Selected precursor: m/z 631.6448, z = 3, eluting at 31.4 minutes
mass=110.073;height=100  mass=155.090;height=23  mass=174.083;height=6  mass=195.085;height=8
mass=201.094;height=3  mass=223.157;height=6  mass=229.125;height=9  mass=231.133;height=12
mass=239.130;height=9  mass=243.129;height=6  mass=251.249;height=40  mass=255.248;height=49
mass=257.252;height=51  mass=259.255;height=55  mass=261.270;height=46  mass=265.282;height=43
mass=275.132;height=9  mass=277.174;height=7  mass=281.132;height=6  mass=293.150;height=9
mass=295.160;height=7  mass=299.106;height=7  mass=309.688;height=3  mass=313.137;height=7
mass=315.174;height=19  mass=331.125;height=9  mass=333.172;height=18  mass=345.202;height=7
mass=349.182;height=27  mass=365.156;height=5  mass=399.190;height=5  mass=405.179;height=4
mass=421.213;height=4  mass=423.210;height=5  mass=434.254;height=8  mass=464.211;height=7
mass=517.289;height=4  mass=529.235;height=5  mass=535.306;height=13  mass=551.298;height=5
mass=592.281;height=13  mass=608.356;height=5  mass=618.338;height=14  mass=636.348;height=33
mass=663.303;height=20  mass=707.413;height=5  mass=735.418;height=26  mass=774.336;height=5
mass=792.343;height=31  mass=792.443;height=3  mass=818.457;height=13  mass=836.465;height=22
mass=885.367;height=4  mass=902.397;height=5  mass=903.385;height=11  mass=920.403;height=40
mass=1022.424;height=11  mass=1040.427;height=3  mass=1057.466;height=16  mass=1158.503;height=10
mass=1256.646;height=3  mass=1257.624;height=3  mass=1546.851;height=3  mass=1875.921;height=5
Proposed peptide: (+304.21)-ETTVTHQEAQDSSR (99%)
Mods: a TMTpro tag on the N-terminus
Theoretical neutral mass: 1891.9196 Da
Precursor mass error: -3.7 ppm
Intensity explained: 44%
Bonds covered: 10 of 13
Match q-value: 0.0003
Protein's organism: Cricetulus griseus
Observed mass: 1891.913 Da
What each peak is:
110.07: Imm-H
920.40: y8
636.35: b3
792.34: y7
349.18: y3
735.42: b4
836.47: b5
663.30: y6
1057.47: y9
618.34: b3-H2O
535.31: b2
818.46: b5-H2O
903.39: y8-NH3
1158.50: y10
331.13: QDS internal
434.25: b1
464.21: y4
774.34: y7-H2O
529.24: y9++
902.40: y8-H2O
551.30: b7++
608.36: a3
517.29: b2-H2O
1040.43: y9-NH3

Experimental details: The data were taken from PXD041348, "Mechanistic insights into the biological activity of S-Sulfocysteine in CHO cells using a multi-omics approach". The sample was sourced from Cricetulus griseus. Sample details: run type: fraction series; strain: CHO-K1 GS; material: cells; extract: tryptic peptides, high pH reversed-phase fraction; fraction: fraction 1. The protease used was trypsin. Mass spectrometer used: timsTOF Pro.